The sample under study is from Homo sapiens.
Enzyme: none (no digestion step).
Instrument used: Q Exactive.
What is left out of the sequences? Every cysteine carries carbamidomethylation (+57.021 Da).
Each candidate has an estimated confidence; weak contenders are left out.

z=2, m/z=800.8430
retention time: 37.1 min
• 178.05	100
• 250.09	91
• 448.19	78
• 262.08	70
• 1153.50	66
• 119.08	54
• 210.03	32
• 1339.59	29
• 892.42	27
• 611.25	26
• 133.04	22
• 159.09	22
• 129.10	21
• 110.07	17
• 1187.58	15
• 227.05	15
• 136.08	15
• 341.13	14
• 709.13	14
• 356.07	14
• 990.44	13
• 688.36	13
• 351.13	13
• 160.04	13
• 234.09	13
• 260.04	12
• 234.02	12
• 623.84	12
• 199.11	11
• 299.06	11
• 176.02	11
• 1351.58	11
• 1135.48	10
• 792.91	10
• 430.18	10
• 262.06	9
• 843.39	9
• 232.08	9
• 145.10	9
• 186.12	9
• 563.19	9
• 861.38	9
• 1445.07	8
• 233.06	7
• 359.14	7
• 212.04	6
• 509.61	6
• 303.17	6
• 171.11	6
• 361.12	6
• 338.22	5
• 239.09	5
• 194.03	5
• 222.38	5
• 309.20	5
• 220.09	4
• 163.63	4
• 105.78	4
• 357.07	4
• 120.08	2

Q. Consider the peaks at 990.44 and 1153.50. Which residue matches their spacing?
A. The two peaks differ by 163.06; this matches tyrosine (Y), residue mass 163.06.

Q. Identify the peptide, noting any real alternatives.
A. TCWDGKLEYPTCA
Posterior probability: 99%

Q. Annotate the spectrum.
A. immonium C(cam) = 133.04; immonium Y = 136.08; immonium W = 159.09; int(PT-CO) = 171.11; int(GK) = 186.12; int(PT) = 199.11; y(2)-H2O = 232.08; a(2) = 234.09; y(2) = 250.09; b(2) = 262.08; int(PTC-H2O) = 341.13; y(3) = 351.13; int(PTC) = 359.14; y(4)-H2O = 430.18; y(4) = 448.19; b(4) = 563.19; y(5) = 611.25; b(7)-H2O = 843.39; b(7) = 861.38; b(8) = 990.44; b(9)-H2O = 1135.48; b(9) = 1153.50; y(11) = 1339.59; b(11) = 1351.58

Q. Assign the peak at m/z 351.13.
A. The signal at m/z 351.13 corresponds to y(3), namely the last 3 residues (TCA), charge 1+.